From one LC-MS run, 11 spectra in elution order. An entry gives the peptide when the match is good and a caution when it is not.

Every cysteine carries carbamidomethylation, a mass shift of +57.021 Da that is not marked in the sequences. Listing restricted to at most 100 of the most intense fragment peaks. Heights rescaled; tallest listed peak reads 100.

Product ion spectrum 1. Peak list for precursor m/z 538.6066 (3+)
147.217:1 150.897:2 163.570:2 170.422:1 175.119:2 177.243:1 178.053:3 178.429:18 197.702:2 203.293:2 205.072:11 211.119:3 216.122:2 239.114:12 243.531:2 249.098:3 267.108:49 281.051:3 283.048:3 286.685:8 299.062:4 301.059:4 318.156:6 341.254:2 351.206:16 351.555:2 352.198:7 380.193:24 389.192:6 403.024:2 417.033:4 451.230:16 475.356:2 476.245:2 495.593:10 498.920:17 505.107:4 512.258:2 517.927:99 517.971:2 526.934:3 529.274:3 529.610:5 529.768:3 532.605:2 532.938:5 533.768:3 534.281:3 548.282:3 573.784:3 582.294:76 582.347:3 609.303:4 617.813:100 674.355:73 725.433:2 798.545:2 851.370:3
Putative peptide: T(+27.99)HLAPYSDELRQR
Est. probability: 0.70
Lower-ranked matches: (+27.99)-THLAPYSDELRQR, probability 0.15
The fragments leave the site open.
Peaks accounted for for the first candidate: 175.12: y1, 239.11: a2, 249.10: b2-H2O, 267.11: b2, 286.69: y4 2+, 351.21: y5 2+, 352.20: a3, 380.19: b3, 451.23: b4, 495.59: y12 3+, 532.61: p-H2O 3+, 533.77: y8 2+, 548.28: b5, 573.78: y9-NH3 2+, 582.29: y9 2+, 609.30: y10-NH3 2+, 617.81: y10 2+, 674.36: y11 2+

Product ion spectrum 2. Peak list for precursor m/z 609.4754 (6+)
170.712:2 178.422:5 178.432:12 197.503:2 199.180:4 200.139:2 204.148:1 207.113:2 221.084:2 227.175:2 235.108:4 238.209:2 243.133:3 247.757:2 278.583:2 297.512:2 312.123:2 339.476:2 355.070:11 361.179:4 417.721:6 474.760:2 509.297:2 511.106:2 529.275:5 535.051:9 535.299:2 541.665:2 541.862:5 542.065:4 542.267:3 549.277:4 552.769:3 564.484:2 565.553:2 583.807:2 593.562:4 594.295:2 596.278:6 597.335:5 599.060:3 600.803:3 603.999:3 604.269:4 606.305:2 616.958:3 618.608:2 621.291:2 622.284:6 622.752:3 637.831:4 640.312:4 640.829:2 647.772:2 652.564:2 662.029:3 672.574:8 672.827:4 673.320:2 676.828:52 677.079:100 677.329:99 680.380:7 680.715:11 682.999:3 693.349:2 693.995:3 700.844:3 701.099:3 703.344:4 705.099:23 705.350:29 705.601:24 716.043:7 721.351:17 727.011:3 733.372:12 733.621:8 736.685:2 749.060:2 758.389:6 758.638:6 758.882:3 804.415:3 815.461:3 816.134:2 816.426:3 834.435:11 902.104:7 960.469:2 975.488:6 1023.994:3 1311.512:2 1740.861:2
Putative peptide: YAATSQVLLPSKDVMQGTDEHVVCKVQHPNGNK via the M+1 peak
Est. probability: 0.90
Intensity explained: 12%
Backbone bonds with an ion: 10 of 32
Order not shown by the fragments: Y1-A2, A3-Q6, P10-M15, G17-D19, E20-V22, V23-H28, P29-K33
Peaks accounted for: 207.11: a2, 235.11: b2, 529.28: y5, 549.28: y14 3+, 604.27: b6-H2O, 606.31: p-H2O 6+, 622.28: b6, 640.31: y17 3+, 640.83: y11 2+, 683.00: y18 3+, 703.34: b7-H2O, 721.35: b7, 816.43: b8-H2O, 834.44: b8, 902.10: y24 3+, 1023.99: y18 2+

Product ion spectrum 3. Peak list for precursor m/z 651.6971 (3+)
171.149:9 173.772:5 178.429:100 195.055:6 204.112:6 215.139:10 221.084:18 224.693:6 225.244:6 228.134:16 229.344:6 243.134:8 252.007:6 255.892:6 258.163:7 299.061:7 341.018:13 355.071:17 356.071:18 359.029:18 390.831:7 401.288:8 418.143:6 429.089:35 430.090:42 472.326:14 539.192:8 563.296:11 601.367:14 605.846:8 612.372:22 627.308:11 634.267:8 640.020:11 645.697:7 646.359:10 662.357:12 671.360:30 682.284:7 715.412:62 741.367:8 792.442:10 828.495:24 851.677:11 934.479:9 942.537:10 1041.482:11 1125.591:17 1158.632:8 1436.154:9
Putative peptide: IEKIQPSGGTNINEALLR
Est. probability: 0.90
Intensity explained: 34%
Backbone bonds with an ion: 8 of 17
Order not shown by the fragments: I1-E2, K3-Q5, P6-T10, L16-R18
Peaks accounted for: 215.14: a2, 243.13: b2, 401.29: y3, 472.33: y4, 563.30: b11 2+, 601.37: y5, 612.37: b5, 645.70: p-H2O 3+, 662.36: y13-H2O 2+, 671.36: y13 2+, 715.41: y6, 828.50: y7, 942.54: y8, 1125.59: b11

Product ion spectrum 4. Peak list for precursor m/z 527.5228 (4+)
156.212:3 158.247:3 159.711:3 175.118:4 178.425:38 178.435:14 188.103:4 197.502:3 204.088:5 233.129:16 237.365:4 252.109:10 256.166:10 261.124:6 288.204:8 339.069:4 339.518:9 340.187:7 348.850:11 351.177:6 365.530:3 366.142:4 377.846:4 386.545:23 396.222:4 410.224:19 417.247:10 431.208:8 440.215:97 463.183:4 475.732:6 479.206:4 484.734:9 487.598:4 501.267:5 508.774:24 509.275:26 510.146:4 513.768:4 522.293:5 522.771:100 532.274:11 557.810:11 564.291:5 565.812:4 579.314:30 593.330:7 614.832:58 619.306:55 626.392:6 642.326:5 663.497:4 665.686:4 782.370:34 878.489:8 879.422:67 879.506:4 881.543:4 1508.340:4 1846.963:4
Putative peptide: (+43.01)-AHVDALRTHLAPYSDELR
Est. probability: 0.75
Peaks accounted for: 175.12: y1, 233.13: int. PY-CO, 252.11: b2, 261.12: int. PY, 288.20: y2, 348.85: b9 3+, 351.18: b3, 386.55: b10 3+, 410.22: b11 3+, 417.25: y3, 431.21: y7-H2O 2+, 440.22: y7 2+, 463.18: int. PYSD, 475.73: y8 2+, 513.77: b9-H2O 2+, 522.77: b9 2+, 532.27: y4, 579.31: b10 2+, 614.83: b11 2+, 619.31: y5, 642.33: y11-H2O 2+, 782.37: y6, 879.42: y7

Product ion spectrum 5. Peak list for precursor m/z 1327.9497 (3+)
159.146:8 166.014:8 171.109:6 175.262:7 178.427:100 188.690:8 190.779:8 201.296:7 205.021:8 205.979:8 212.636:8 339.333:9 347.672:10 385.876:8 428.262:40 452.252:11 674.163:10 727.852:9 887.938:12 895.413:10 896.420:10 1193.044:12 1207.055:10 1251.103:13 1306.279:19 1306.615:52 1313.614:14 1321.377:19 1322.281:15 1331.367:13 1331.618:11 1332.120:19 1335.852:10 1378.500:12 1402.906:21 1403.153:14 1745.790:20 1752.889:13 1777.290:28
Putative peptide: TPEYYPNAGLIM(+15.99)NYCRNPDAVAAPYCYTRDPGVR via the M+1 peak
Est. probability: 0.55
Peaks accounted for: 428.26: y4, 727.85: y12 2+, 1306.28: p-CH4SO 3+, 1306.62: p-CH4SO 3+ isotope, 1745.79: y30 2+, 1777.29: b30 2+

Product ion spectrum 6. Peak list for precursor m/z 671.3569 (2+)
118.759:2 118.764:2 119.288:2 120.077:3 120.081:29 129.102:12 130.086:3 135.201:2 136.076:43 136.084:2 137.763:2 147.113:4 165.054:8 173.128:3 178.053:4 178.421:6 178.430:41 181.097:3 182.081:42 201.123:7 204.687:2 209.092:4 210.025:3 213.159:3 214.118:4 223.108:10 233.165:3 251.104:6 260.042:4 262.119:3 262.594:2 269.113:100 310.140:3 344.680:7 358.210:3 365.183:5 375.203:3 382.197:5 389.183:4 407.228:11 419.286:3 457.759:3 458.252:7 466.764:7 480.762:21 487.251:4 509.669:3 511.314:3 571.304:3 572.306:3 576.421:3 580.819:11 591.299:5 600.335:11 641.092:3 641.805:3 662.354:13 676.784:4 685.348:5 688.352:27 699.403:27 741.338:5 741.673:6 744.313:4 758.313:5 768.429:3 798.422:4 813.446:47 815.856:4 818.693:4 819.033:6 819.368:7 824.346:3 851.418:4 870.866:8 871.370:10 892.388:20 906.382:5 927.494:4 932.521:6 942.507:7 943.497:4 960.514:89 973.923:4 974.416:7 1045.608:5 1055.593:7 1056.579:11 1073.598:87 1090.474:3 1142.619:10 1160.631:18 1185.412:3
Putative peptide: KAGTELVNFLSY
Est. probability: 0.99
Intensity explained: 65%
Backbone bonds with an ion: 8 of 11
Order not shown by the fragments: K1-T4
Peaks accounted for: 120.08: Imm-F, 136.08: Imm-Y, 173.13: int. LS-CO, 182.08: y1, 201.12: int. LS, 213.16: int. LV, 214.12: int. VN, 251.10: y2-H2O, 262.12: int. NF, 269.11: y2, 358.21: b4, 375.20: int. NFL, 382.20: y3, 407.23: b8 2+, 480.76: b9 2+, 487.25: b5, 572.31: b11-NH3 2+, 580.82: b11 2+, 600.34: b6, 662.35: p-H2O 2+, 699.40: b7, 813.45: b8, 932.52: a9, 942.51: b9-H2O, 943.50: b9-NH3, 960.51: b9, 1045.61: a10, 1055.59: b10-H2O, 1056.58: b10-NH3, 1073.60: b10, 1142.62: b11-H2O, 1160.63: b11

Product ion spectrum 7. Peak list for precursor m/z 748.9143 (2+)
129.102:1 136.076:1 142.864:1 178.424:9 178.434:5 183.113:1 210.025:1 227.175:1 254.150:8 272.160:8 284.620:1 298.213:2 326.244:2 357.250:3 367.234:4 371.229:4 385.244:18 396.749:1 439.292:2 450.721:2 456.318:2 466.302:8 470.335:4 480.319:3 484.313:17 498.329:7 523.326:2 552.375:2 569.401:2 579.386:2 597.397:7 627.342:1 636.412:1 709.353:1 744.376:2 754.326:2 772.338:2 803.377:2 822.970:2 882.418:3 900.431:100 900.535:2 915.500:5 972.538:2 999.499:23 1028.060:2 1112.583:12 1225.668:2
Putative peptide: ISALLVPPETEEAK
Est. probability: 0.90
Intensity explained: 73%
Backbone bonds with an ion: 5 of 13
Order not shown by the fragments: I1-A3, P8-K14
Peaks accounted for: 129.10: y1-H2O, 183.11: b2-H2O, 227.18: int. LL, 254.15: b3-H2O, 272.16: b3, 298.21: int. ALL, 326.24: int. LLV, 357.25: a4, 367.23: b4-H2O, 385.24: b4, 450.72: y8 2+, 470.34: a5, 480.32: b5-H2O, 498.33: b5, 569.40: a6, 579.39: b6-H2O, 597.40: b6, 803.38: y7, 882.42: y8-H2O, 900.43: y8, 999.50: y9, 1112.58: y10, 1225.67: y11

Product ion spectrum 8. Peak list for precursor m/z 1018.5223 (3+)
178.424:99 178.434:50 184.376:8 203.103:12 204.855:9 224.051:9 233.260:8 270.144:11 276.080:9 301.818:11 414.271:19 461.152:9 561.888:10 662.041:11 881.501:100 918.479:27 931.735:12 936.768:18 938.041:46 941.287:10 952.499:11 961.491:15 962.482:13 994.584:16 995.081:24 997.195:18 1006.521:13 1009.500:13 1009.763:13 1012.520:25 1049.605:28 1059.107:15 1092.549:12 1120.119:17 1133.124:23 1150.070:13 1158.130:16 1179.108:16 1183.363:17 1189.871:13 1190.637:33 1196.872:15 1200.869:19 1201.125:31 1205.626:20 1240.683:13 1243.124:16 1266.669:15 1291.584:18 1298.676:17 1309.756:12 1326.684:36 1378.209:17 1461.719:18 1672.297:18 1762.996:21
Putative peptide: YEGLQ(+0.98)EWEGKAHLNIKSPAFTDLHLR
Est. probability: 0.15
Lower-ranked matches: YEGLQEWEGKAHLN(+0.98)IKSPAFTDLHLR, probability 0.10
Peaks accounted for for the first candidate: 881.50: y15 2+, 1012.52: p-H2O 3+, 1158.13: y20-H2O 2+

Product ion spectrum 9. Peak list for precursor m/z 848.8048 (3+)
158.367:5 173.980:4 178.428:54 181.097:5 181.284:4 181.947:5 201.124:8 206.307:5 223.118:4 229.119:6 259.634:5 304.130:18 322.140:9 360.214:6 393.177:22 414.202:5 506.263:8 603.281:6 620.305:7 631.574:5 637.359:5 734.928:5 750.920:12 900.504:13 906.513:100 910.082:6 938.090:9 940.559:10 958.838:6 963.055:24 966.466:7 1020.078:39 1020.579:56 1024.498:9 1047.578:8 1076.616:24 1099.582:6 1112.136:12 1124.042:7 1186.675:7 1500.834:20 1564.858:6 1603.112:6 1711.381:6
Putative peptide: SSFALNLPTLPEVKFPEVDVLTK
Est. probability: 0.90
Intensity explained: 67%
Backbone bonds with an ion: 8 of 22
Order not shown by the fragments: S1-F3, P8-L10, P11-K14, P16-K23
Peaks accounted for: 201.12: int. EV-CO, 229.12: int. EV, 304.13: b3-H2O, 322.14: b3, 393.18: b4, 506.26: b5, 603.28: b6-NH3, 620.31: b6, 637.36: int. PTLPEV, 750.92: y13 2+, 900.50: y8, 906.51: y16 2+, 963.06: y17 2+, 1020.08: y18 2+, 1020.58: y18 2+ isotope, 1047.58: y9, 1076.62: y19 2+, 1112.14: y20 2+, 1500.83: y13

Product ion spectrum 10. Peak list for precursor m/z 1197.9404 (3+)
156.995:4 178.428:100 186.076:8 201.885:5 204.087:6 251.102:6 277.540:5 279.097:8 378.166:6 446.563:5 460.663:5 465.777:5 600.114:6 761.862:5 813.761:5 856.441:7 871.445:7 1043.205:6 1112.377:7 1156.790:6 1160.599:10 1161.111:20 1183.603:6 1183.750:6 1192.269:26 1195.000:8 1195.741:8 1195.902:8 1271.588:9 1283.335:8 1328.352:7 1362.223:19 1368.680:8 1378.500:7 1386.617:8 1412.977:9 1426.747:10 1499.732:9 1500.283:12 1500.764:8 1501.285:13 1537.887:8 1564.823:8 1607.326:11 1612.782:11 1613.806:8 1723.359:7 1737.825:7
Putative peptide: DYVSQFEGSALGKQLN(+0.98)LKLLDNWDSVTSTFSK
Est. probability: 0.45
Lower-ranked matches: DYVSQFEGSALGKQLNLKLLDNWDSVTSTFSK via the M+1 peak, probability 0.35; DYVSQFEGSALGKQ(+0.98)LNLKLLDNWDSVTSTFSK, probability 0.10
Deamidation and a 13C precursor both add about 1 Da.
Peaks accounted for for the first candidate: 251.10: a2, 279.10: b2, 378.17: b3, 856.44: y8, 1160.60: y20-H2O 2+, 1161.11: b21 2+, 1192.27: p-NH3 3+, 1271.59: y11, 1362.22: y25 2+, 1368.68: b24 2+, 1386.62: y12, 1426.75: y26 2+, 1500.28: y27 2+, 1612.78: y14, 1723.36: b31 2+

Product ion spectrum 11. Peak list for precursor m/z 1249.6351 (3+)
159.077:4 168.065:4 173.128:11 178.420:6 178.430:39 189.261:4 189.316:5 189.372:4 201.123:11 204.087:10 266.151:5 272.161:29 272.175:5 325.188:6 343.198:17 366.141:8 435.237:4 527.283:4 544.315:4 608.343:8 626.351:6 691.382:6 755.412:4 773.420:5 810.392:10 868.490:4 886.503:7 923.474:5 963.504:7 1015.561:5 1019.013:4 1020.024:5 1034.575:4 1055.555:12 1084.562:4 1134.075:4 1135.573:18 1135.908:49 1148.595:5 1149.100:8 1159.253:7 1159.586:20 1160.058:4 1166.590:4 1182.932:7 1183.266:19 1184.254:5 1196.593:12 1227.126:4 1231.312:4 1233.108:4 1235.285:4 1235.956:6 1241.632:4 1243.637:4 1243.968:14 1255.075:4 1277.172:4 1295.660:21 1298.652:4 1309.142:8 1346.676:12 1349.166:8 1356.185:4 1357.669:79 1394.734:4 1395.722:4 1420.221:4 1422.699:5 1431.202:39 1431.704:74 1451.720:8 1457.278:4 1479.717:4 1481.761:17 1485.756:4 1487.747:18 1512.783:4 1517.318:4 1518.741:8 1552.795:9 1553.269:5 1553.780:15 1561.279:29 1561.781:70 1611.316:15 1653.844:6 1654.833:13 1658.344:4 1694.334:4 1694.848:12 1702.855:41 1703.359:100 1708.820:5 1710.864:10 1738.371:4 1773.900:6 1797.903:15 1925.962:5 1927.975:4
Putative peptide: TVAAPSVFIFPPSDEQLKSGTASVVCLLNNFYPR + a sodium ion in place of a proton (+21.982 Da) (site open)
Est. probability: 0.90
Peaks accounted for: 159.08: int. GT, 173.13: a2, 201.12: b2, 272.16: b3, 272.18: y2, 325.19: b4-H2O, 343.20: b4, 435.24: y3, 527.28: b6, 544.32: int. PSVFI, 608.34: b7-H2O, 626.35: b7, 691.38: int. PSVFIF, 755.41: b8-H2O, 773.42: b8, 810.39: y6, 868.49: b9-H2O, 886.50: b9, 923.47: y7, 963.50: y17 2+, 1015.56: b10-H2O, 1019.01: b19 2+, 1148.60: y20 2+, 1149.10: y20 2+ isotope, 1159.25: y31 3+, 1159.59: y31 3+ isotope, 1182.93: y32 3+, 1183.27: y32 3+ isotope, 1196.59: y9, 1243.64: p-H2O 3+, 1243.97: p-NH3 3+, 1295.66: y10, 1309.14: y23 2+, 1349.17: y24-NH3 2+, 1356.19: b26 2+, 1357.67: y24 2+, 1394.73: y11, 1422.70: y25-NH3 2+, 1431.20: y25 2+, 1431.70: y25 2+ isotope, 1451.72: b14, 1481.76: y12, 1487.75: y26 2+, 1552.80: y13, 1561.28: y27 2+, 1561.78: y27 2+ isotope, 1653.84: y14, 1694.33: y30-NH3 2+, 1694.85: y30-NH3 2+ isotope, 1702.86: y30 2+, 1703.36: y30 2+ isotope, 1708.82: b16, 1710.86: y15, 1738.37: b32 2+, 1773.90: y32 2+, 1797.90: y16

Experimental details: The sample comes from Homo sapiens. Sample details: material: synovial fluid, immunoprecipitated; clinical group: rheumatoid arthritis. Proteolytic enzyme: trypsin. Peptides were fragmented with HCD and the spectra were recorded on Orbitrap Fusion Lumos.